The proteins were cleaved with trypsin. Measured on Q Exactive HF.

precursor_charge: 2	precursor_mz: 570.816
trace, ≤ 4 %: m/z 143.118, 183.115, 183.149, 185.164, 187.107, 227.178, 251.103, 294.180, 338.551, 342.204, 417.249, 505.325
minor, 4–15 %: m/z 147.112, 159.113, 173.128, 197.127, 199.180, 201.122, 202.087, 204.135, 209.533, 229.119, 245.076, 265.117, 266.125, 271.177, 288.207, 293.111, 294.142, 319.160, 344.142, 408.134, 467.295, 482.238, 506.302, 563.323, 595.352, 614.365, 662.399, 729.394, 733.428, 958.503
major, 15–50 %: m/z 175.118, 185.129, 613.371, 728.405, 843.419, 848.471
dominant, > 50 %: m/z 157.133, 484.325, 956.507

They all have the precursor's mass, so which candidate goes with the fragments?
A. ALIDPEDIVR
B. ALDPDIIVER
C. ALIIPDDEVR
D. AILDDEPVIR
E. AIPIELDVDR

Choose D, AILDDEPVIR. b and y ions with a match: 5 for A, 3 for B, 4 for C, 8 for D and 3 for E.

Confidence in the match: secure
Assignments: 157.133 [a2] | 175.118 [y1] | 185.129 [b2] | 199.180 [int IL-CO] | 201.122 [int LD-CO] | 227.178 [int IL] | 229.119 [int LD] | 245.076 [int DE] | 271.177 [y2-NH3] | 288.207 [y2] | 342.204 [int ILD] | 467.295 [y4-NH3] | 484.325 [y4] | 595.352 [y5-H2O] | 613.371 [y5] | 728.405 [y6] | 843.419 [y7] | 956.507 [y8]